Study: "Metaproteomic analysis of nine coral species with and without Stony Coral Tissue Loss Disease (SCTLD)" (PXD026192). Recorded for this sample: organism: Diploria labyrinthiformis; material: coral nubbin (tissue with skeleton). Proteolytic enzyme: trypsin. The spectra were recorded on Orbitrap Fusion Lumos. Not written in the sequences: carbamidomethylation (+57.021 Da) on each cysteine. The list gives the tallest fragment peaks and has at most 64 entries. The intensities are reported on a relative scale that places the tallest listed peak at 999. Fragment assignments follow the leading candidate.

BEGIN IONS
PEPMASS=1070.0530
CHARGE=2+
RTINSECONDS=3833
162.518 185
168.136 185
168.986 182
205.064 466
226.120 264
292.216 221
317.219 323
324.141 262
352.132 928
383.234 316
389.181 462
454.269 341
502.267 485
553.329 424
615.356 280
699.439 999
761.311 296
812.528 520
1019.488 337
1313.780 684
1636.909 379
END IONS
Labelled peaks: 699.439 [y7] | 352.132 [b3] | 1313.780 [y12] | 812.528 [y8] | 502.267 [internal PQYI] | 205.064 [b2] | 389.181 [internal PQY] | 454.269 [internal PTAIA] | 317.219 [y3] | 761.311 [b8-CH4SO] | 226.120 [internal PQ] | 324.141 [a3]
Peptide call: M[+15.9949]GFAGN[+0.9840]TEPQYILPTAIAVK selected as M+1
Certainty: leaning, 70%
Other candidates: M[+15.9949]GFAGNTEPQYILPTAIAVK selected as M+2, doubtful, 20%
A deamidated peptide is hard to tell from a heavier isotope of the unmodified one.
Measured neutral mass: 2138.091 Da (M+1 peak)